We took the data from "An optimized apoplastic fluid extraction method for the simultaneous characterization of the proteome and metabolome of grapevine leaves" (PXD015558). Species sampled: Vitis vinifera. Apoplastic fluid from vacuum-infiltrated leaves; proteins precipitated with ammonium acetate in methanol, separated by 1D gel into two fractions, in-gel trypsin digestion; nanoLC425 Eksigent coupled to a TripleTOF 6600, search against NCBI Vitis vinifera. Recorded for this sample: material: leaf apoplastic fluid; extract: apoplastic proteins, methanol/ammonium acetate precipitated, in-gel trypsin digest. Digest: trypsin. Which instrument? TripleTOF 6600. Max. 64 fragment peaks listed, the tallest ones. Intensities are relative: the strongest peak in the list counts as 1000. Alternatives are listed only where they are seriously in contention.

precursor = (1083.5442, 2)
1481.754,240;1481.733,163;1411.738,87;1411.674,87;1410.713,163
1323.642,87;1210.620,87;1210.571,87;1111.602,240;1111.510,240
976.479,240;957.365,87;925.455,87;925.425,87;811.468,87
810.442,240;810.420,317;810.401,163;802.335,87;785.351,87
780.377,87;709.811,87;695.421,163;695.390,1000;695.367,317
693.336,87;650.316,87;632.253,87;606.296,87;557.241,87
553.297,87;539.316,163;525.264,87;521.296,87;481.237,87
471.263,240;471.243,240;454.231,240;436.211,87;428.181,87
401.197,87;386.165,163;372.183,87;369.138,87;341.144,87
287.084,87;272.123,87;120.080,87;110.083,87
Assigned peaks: 272.123 -> b3, 369.138 -> b4-NH3, 386.165 -> b4, 481.237 -> b5-H2O, 521.296 -> y4-H2O, 539.316 -> y4, 695.390 -> y6, 810.420 -> y7, 925.455 -> y8, 1111.510 -> y9, 1210.620 -> y10, 1323.642 -> y11, 1410.713 -> y12, 1411.738 -> y12 13C, 1481.754 -> y13
Best candidate: VGDNIVSASLVWDDGVHQVR
Confidence: high, 90%
Modifications: none | Elemental formula: C94H148N28O31 | Calculated mass: 2165.0865 Da | Error: -5.9 ppm | Precursor neutral mass: 2165.074 Da | Order not shown by the fragments: V1-D3, I5-S7, G15-V16, H17-R20